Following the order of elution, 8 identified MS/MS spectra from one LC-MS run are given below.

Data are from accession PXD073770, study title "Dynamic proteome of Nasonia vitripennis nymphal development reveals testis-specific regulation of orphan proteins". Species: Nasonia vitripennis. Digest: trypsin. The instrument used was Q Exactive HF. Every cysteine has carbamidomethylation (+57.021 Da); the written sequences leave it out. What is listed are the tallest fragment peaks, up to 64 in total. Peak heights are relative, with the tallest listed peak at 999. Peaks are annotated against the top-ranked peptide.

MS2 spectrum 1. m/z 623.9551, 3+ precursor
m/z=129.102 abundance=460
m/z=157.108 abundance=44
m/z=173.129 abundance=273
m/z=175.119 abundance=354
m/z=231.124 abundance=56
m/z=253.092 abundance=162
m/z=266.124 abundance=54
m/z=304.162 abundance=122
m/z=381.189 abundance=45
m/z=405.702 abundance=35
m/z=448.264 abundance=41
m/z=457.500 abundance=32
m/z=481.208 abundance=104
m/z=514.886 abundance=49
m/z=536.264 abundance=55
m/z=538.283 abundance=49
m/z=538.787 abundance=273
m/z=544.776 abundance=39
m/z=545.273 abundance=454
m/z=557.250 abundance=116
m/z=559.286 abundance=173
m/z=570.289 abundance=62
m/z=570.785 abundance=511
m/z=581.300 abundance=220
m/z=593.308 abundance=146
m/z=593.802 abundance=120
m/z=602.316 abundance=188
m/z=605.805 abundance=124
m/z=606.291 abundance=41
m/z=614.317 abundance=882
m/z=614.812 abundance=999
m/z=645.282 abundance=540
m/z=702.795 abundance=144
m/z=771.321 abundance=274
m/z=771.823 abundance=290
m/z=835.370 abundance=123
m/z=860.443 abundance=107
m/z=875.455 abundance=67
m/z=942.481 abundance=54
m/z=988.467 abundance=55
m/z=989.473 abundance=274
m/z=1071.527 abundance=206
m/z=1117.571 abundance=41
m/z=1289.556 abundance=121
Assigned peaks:
* 645.282 = y11^2
* 129.102 = y1-18
* 771.823 = y13^2 iso1
* 771.321 = y13^2
* 173.129 = a2
* 581.300 = b5
* 702.795 = y12^2
* 835.370 = y14^2
* 1289.556 = y11
* 557.250 = y14^3
* 481.208 = y4
* 381.189 = int KHD
* 448.264 = b4-18
Assignment: SIKHDPNDRNPDCSSK
Certainty: 90%
Modifications: only the fixed ones | Calculated monoisotopic mass: 1868.8435 Da | Intensity explained: 32%

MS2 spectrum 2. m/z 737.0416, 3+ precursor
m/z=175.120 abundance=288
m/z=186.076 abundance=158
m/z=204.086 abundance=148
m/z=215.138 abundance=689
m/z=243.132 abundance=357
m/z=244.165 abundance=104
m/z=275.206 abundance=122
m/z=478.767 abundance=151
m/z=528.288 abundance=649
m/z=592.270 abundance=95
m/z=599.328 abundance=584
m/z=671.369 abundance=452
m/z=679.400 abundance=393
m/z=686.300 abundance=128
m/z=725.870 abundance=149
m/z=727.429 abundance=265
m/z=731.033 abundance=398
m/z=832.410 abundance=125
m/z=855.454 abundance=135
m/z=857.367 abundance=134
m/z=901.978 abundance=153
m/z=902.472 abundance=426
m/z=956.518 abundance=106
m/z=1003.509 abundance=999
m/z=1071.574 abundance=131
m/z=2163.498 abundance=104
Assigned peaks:
* 215.138 = a2
* 528.288 = y5
* 599.328 = y6
* 731.033 = precursor-18^3
* 243.132 = b2
* 175.120 = y1
* 727.429 = y7
* 478.767 = y9^2
* 725.870 = y13^2
* 1071.574 = y10
* 832.410 = b14-18^2
* 956.518 = y9
Assignment: ELMQEKHELDTQKAPNAAR
Certainty: 90%
Modifications: none | Calculated monoisotopic mass: 2208.0957 Da | Intensity explained: 52%

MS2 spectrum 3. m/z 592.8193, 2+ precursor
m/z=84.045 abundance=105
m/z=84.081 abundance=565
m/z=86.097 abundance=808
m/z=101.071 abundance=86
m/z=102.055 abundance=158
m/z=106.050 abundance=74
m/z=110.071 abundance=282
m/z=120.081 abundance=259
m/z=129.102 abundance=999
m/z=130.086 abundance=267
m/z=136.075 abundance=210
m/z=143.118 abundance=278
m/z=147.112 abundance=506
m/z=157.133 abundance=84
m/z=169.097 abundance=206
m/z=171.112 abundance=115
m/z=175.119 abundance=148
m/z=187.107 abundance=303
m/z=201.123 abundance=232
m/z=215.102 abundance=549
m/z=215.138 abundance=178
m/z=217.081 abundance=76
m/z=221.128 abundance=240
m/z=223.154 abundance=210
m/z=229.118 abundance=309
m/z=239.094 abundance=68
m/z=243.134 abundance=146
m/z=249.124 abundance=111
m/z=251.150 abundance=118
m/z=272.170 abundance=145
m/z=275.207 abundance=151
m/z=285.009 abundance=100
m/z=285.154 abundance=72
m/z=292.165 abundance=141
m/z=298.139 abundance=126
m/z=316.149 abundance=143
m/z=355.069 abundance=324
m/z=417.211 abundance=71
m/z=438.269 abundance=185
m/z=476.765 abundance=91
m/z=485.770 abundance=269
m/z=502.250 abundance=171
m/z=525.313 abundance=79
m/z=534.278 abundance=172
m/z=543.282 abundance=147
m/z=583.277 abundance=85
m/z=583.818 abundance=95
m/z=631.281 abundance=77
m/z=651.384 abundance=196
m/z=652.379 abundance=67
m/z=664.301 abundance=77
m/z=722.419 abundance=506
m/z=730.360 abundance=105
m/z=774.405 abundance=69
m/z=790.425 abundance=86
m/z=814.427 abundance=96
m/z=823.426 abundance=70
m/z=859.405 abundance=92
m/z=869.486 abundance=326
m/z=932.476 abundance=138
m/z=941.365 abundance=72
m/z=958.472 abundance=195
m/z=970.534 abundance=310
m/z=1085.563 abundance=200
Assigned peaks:
* 129.102 = y1-18
* 84.081 = Imm-K-17
* 215.102 = b2
* 147.112 = y1
* 722.419 = y6
* 869.486 = y7
* 970.534 = y8
* 187.107 = a2
* 485.770 = y8^2
* 130.086 = y1-17
* 120.081 = Imm-F
* 136.075 = Imm-Y
* 1085.563 = y9
* 651.384 = y5
* 438.269 = y3
* 534.278 = y9-18^2
* 275.207 = y2
* 543.282 = y9^2
* 316.149 = b3
* 298.139 = b3-18
* 583.818 = precursor-18^2
* 476.765 = y8-18^2
* 285.154 = int ANV
Assignment: VDTFANVYKK
Certainty: 99%
Modifications: none | Calculated monoisotopic mass: 1183.6237 Da | Intensity explained: 51% | Protein match: 40S ribosomal protein S7 (100114772, A0A7M7QMA7) | Position in protein: 170-179

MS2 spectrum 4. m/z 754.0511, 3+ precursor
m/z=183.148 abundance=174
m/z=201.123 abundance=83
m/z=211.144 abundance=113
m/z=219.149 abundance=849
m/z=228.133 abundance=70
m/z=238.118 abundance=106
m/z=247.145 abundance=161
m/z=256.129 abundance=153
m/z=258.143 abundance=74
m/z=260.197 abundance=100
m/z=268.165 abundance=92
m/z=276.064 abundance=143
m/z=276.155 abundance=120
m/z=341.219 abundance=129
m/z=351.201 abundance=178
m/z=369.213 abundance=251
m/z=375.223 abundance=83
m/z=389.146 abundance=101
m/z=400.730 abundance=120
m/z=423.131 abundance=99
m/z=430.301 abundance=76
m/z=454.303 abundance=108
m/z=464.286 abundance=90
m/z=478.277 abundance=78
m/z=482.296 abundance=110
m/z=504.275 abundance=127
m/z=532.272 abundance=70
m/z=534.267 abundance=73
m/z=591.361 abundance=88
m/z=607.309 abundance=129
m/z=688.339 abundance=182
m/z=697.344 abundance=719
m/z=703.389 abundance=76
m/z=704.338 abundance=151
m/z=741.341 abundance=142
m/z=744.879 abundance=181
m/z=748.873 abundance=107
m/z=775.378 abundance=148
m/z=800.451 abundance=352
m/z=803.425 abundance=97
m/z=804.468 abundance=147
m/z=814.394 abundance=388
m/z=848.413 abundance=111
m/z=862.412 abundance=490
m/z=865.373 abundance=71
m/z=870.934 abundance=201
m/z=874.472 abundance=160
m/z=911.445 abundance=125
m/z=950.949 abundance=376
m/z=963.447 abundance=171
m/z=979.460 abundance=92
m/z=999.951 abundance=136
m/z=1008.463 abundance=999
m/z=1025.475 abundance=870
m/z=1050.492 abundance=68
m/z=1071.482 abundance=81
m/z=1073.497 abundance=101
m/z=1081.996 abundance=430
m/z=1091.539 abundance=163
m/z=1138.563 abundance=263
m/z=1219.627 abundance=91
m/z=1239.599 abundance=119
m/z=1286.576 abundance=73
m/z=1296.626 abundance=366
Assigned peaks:
* 804.468 = b8
* 741.341 = y6
* 911.445 = y8
* 591.361 = b6
* 1071.482 = y9
* 478.277 = b5
* 1286.576 = y11
Assignment: GHVAIIVNVASQCGLTDTNYK
Certainty: 90%
Modifications: only the fixed ones | Calculated monoisotopic mass: 2259.1318 Da | Intensity explained: 6% | Protein match: Glutathione peroxidase (100114603, A0A7M7G8T9) | Position in protein: 70-90
Likely co-fragmented peptide: LPGTIYSAAEEVEK/2 at m/z 753.89, with b2 211.144, b3 268.165, y2 276.155, b4 369.213, y3 375.223, b5 482.296, y7 775.378, b8 803.425, y8 862.412, b9 874.472, y9 1025.475, y10 1138.563, y12 1296.626

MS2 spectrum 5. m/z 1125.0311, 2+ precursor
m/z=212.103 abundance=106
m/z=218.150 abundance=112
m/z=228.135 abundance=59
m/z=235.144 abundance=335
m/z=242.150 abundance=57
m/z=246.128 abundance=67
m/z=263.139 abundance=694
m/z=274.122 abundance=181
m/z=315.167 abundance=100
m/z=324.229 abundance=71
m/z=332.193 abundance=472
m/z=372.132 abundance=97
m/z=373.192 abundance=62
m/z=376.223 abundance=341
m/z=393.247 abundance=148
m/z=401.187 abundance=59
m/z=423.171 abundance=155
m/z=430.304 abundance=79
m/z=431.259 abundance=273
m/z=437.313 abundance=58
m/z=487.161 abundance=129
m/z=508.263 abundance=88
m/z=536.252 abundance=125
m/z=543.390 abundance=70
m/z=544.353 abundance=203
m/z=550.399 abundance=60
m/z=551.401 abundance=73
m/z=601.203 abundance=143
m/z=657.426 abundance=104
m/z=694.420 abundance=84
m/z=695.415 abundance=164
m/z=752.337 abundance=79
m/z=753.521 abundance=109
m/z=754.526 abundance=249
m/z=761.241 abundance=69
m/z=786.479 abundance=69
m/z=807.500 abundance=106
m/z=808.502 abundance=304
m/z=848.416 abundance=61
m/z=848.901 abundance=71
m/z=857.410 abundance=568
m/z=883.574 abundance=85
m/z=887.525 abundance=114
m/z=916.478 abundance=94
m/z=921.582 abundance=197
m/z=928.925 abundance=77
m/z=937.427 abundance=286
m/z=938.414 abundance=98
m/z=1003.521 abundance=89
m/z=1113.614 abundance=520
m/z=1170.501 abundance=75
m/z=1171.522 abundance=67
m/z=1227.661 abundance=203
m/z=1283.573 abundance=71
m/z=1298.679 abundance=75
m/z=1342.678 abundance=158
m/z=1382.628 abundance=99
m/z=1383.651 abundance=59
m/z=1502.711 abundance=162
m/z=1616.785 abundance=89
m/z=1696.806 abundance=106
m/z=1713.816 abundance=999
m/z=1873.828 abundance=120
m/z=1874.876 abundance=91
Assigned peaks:
* 1713.816 = y15
* 263.139 = b2
* 857.410 = y15^2
* 1113.614 = y10
* 332.193 = y3
* 376.223 = b3
* 235.144 = a2
* 937.427 = y16^2
* 431.259 = y4
* 544.353 = y5
* 1227.661 = y11
* 274.122 = int LC
* 1502.711 = y13
* 1342.678 = y12
* 601.203 = int PNCDN
* 487.161 = int PNCD
* 536.252 = b4
* 1873.828 = y16
* 887.525 = y8
* 218.150 = y2
* 212.103 = int PN
* 1696.806 = y15-17
* 657.426 = y6
* 315.167 = y3-17
* 372.132 = int CPN
* 1616.785 = y14
* 508.263 = a4
* 928.925 = y16-17^2
* 848.901 = y15-17^2
* 786.479 = y7
* 246.128 = int LC-28
* 373.192 = int VLC
* 848.416 = y15-18^2
Assignment: YVLCPNCDNPETELLVNAK
Certainty: 99%
Modifications: only the fixed ones | Calculated monoisotopic mass: 2248.0504 Da | Intensity explained: 70% | Protein match: Eukaryotic translation initiation factor 5 (A0A7M7QHD9) | Position in protein: 97-115

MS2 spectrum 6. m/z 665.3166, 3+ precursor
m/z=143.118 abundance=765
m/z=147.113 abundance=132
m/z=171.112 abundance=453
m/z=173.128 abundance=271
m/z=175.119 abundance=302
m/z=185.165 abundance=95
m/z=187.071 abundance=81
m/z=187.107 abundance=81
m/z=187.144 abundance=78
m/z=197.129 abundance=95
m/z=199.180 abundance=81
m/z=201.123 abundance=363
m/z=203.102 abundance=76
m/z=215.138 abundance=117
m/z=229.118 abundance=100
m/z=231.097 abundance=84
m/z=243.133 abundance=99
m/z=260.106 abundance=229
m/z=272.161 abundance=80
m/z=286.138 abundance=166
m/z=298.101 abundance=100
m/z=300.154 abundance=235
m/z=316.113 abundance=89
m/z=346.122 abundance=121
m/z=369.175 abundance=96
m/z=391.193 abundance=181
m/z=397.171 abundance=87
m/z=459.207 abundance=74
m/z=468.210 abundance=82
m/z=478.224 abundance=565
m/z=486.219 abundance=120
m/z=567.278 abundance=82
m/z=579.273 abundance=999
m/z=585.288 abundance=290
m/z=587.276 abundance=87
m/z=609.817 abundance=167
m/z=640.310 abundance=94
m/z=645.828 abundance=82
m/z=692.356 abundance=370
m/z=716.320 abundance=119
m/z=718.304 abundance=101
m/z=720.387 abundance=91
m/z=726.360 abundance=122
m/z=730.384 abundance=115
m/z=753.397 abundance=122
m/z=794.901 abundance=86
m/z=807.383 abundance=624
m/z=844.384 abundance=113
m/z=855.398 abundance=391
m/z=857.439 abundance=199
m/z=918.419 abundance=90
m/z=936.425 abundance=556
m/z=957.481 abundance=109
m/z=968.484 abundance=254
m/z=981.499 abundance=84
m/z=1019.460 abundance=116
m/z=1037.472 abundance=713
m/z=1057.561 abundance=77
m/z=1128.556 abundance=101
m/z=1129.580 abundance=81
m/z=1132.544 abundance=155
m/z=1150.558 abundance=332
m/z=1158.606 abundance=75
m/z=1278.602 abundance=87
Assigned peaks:
* 579.273 = y5
* 143.118 = a2
* 1037.472 = y9
* 807.383 = y7
* 478.224 = y4
* 936.425 = y8
* 171.112 = b2
* 692.356 = y6
* 201.123 = int DL-28
* 1150.558 = y10
* 175.119 = y1
* 585.288 = b6
* 300.154 = b3
* 260.106 = int MQ
* 391.193 = y3
* 286.138 = int ADV
* 1132.544 = y10-18
* 346.122 = int TED
* 486.219 = b5
* 716.320 = b7
* 215.138 = int LT
* 1019.460 = y9-18
* 844.384 = b8
* 298.101 = int EAD-18
* 229.118 = int DL
* 243.133 = int LE
* 197.129 = int LT-18
* 918.419 = y8-18
* 316.113 = int EAD
* 231.097 = int TE
* 468.210 = b5-18
* 567.278 = b6-18
* 187.071 = int AD
* 272.161 = a3
* 187.144 = int LT-28
* 203.102 = int TE-28
* 459.207 = int LTED
Assignment: GLEADVMQLTEDLTSSER
Certainty: 99%
Modifications: none | Calculated monoisotopic mass: 1992.9310 Da | Intensity explained: 73%

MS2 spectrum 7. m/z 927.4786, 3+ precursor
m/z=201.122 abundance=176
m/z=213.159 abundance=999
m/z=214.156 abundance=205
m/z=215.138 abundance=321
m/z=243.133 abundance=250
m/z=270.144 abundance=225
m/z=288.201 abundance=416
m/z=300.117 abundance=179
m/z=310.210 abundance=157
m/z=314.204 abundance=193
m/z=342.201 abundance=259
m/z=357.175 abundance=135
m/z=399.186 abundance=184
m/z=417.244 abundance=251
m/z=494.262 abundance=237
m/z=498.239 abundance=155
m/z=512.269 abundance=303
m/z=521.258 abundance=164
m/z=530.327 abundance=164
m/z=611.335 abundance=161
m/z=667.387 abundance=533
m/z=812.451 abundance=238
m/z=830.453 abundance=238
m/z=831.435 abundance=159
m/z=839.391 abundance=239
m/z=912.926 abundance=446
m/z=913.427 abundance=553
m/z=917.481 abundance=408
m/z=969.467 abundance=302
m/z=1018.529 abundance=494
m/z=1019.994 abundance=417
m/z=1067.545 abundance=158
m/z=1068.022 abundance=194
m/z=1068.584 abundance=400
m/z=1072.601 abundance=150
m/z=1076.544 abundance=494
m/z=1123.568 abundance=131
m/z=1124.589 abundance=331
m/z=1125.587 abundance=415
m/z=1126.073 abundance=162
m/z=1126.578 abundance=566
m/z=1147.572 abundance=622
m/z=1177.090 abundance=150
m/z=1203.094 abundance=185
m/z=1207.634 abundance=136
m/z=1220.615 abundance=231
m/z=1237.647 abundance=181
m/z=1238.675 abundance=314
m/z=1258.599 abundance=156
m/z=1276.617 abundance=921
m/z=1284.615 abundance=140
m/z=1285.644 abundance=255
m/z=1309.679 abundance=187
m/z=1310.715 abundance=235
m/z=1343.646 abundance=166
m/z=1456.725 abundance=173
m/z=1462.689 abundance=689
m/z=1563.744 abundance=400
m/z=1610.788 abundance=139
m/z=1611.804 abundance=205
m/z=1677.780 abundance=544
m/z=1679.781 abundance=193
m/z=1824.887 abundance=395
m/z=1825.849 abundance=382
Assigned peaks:
* 213.159 = b2
* 1276.617 = y10
* 1462.689 = y11
* 1147.572 = y9
* 913.427 = y14^2 iso1
* 1677.780 = y13
* 667.387 = y5
* 1076.544 = y17^2
* 1018.529 = y8
* 912.926 = y14^2
* 1019.994 = y16^2
* 288.201 = y2
* 917.481 = y7
* 1563.744 = y12
* 215.138 = int LT
* 512.269 = b5-18
* 969.467 = y15^2
* 342.201 = b3
* 417.244 = y3
* 243.133 = int LE
* 839.391 = y13^2
* 812.451 = y6-18
* 830.453 = y6
* 1068.022 = y17-17^2
* 314.204 = a3
* 201.122 = int TV
* 530.327 = y4
* 1126.073 = y18^2
* 611.335 = b6-18
* 1067.545 = y17-18^2
* 1258.599 = y10-18
* 1284.615 = y21^2
Assignment: VLESTVLTLFNTWEETSYHLELR
Certainty: 99%
Modifications: none | Calculated monoisotopic mass: 2779.4069 Da | Intensity explained: 62% | Protein match: Phosphoribosylformylglycinamidine synthase (A0A7M7QV66) | Position in protein: 1001-1023

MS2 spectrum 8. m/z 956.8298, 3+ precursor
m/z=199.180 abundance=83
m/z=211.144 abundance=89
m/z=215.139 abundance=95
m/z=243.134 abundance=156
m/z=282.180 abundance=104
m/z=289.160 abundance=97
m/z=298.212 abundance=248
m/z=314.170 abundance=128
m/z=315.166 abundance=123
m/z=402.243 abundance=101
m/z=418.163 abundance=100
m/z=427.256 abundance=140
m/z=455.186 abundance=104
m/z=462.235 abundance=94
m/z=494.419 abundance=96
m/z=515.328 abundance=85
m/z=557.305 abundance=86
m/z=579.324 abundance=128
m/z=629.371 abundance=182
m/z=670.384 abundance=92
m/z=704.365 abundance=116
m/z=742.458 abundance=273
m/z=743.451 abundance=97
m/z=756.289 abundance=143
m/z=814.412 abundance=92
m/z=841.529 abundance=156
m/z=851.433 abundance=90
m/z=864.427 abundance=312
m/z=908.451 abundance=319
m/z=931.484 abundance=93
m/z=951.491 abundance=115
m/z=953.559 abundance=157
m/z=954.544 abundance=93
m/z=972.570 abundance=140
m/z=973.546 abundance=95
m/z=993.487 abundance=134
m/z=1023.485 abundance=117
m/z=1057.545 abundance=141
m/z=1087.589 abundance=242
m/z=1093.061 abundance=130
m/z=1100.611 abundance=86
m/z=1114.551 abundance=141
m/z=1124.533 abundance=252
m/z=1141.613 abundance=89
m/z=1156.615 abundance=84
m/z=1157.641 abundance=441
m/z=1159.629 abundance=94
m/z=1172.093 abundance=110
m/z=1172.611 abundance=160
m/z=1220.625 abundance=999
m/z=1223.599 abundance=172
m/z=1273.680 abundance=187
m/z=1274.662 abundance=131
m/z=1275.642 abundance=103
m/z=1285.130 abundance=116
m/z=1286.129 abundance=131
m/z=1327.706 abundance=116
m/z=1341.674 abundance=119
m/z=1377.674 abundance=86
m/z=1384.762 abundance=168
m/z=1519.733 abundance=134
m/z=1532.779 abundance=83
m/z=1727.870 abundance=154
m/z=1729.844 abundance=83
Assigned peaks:
* 864.427 = y15^2
* 742.458 = y6
* 1087.589 = y9
* 1273.680 = y10
* 629.371 = y5
* 841.529 = y7
* 1727.870 = y15
* 972.570 = y8
* 315.166 = b3
* 455.186 = int PDGGQ
* 402.243 = y3
* 289.160 = y2
* 462.235 = b4
* 931.484 = b8
* 670.384 = b6-18
* 1141.613 = b10
* 557.305 = b5-18
* 515.328 = y4
Assignment: TVNFLLQDPIPDGGQWDMVLNLINR
Certainty: 99%
Modifications: none | Calculated monoisotopic mass: 2867.4640 Da | Intensity explained: 27% | Protein match: Bleomycin hydrolase (100117484, A0A7M7H9Q7) | Position in protein: 135-159